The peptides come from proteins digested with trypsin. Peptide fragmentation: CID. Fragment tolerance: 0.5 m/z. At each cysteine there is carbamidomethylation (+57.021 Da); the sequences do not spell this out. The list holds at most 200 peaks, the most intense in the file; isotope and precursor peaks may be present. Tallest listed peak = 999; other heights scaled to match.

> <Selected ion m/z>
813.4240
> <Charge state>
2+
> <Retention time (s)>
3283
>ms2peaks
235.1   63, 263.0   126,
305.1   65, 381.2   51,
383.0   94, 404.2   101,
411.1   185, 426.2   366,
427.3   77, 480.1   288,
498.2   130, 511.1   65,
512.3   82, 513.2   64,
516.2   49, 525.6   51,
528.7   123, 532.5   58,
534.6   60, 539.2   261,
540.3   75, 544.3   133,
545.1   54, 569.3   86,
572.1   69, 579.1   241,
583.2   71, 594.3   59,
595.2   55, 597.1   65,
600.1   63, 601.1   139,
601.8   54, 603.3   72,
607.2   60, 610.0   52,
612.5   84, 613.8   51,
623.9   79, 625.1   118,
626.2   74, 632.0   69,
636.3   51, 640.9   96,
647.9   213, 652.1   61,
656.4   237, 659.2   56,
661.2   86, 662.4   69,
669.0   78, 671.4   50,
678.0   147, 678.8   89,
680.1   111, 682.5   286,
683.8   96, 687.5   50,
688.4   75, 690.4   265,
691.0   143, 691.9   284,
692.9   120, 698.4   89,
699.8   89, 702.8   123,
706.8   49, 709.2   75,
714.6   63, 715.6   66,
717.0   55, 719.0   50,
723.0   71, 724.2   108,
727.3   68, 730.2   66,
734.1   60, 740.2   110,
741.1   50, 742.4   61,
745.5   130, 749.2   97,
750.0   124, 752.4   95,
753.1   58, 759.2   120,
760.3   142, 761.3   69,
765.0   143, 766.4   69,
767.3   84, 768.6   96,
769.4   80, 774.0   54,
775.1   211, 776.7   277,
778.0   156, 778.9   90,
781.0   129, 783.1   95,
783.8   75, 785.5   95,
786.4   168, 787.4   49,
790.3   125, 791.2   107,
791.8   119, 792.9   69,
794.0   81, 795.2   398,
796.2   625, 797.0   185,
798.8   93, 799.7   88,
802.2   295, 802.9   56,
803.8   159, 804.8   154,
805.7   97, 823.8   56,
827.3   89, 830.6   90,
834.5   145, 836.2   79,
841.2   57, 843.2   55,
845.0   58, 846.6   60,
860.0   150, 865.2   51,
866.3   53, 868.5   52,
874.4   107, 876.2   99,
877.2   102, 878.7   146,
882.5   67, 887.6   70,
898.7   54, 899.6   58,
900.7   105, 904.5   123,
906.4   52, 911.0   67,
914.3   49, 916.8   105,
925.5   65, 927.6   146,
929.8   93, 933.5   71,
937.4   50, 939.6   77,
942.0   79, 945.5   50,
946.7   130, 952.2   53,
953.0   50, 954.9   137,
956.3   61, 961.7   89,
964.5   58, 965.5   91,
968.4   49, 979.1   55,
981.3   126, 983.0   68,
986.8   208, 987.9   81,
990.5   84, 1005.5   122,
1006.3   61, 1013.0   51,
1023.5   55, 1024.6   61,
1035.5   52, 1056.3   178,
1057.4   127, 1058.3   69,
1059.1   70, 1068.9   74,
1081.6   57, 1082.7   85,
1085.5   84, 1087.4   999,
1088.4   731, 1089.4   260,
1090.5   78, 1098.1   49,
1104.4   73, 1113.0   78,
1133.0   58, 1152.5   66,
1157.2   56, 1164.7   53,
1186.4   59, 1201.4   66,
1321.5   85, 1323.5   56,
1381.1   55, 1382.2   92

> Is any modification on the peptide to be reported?
None.

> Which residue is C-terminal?
Lysine, symbol K.

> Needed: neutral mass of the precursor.
Neutral mass = 2 × (m/z − 1.00728) = 1624.833 Da.

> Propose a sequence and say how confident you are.
VYYLPLSEEQVSAK, 99%

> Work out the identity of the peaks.
235.1 → a2
263.0 → b2
305.1 → y3
404.2 → y4
426.2 → b3
427.3 → b3 iso1
539.2 → b4
540.3 → b4 iso1
636.3 → b5
661.2 → y6
749.2 → b6
790.3 → y7
836.2 → b7
877.2 → y8
965.5 → b8
990.5 → y9
1087.4 → y10
1088.4 → y10 iso1
1321.5 → b11

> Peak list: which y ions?
y3, y4, y6, y7, y8, y9 and y10.

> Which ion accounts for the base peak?
m/z 1087.4 is due to y10, that is, the last 10 residues (PLSEEQVSAK), charge 1+.

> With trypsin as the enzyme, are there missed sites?
Missed cleavages: none.